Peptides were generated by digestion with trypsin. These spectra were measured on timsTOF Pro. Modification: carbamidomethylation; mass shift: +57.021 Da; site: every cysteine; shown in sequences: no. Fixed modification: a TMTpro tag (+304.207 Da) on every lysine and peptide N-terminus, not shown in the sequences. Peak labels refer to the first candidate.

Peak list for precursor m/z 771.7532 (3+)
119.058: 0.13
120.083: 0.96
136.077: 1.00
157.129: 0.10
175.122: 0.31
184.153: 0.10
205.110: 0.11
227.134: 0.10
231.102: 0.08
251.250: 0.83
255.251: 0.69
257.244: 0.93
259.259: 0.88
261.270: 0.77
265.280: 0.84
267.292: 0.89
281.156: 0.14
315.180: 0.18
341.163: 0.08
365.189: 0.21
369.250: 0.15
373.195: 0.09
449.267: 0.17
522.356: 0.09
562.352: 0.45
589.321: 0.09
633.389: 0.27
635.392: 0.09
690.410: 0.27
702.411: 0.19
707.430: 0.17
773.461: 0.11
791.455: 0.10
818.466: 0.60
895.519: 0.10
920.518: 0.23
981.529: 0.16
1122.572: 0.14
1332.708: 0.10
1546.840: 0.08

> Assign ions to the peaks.
y1 175.122; y5 589.321; y6 702.411; y7 773.461; y8 920.518; y10 1122.572; y12 1332.708; b2 449.267; b3 562.352; b4 633.389; b5 690.410; b6 818.466; b7 981.529; immonium F 120.083; immonium Y 136.077

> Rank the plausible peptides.
SGLAGQYPLSDFALLTEAR
Certainty: almost certain
Other possibilities: nothing close

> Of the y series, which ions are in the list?
y1, y5, y6, y7, y8, y10 and y12.

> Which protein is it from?
Alpha-mannosidase (Man2a2, G3IG18), residues 542 to 560.